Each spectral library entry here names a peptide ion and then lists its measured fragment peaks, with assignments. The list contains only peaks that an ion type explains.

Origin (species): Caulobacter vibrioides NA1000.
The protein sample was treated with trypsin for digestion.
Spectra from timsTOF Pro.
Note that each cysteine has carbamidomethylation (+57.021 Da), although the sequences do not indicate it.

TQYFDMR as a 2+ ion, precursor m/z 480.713
306.158, int 62 [y2]
375.168, int 3 [b3-H2O]
393.178, int 4 [b3]
404.156, int 3 [y3-NH3]
421.187, int 18 [y3]
426.168, int 7 [int. YFD]
568.253, int 55 [y4]
638.246, int 3 [b5-NH3]
713.302, int 8 [y5-H2O]
731.319, int 100 [y5]
842.352, int 20 [y6-NH3]
ID confidence: very high

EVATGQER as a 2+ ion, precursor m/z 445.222
201.123, int 3 [a2]
282.142, int 3 [b3-H2O]
287.134, int 3 [y2-NH3]
295.648, int 1 [y5 2+]
304.160, int 2 [y2]
322.164, int 6 [y6-H2O 2+]
383.188, int 2 [b4-H2O]
401.202, int 1 [b4]
415.194, int 3 [y3-NH3]
432.220, int 8 [y3]
472.213, int 3 [y4-NH3]
489.240, int 51 [y4]
590.289, int 62 [y5]
661.326, int 100 [y6]
760.386, int 2 [y7]
ID confidence: very high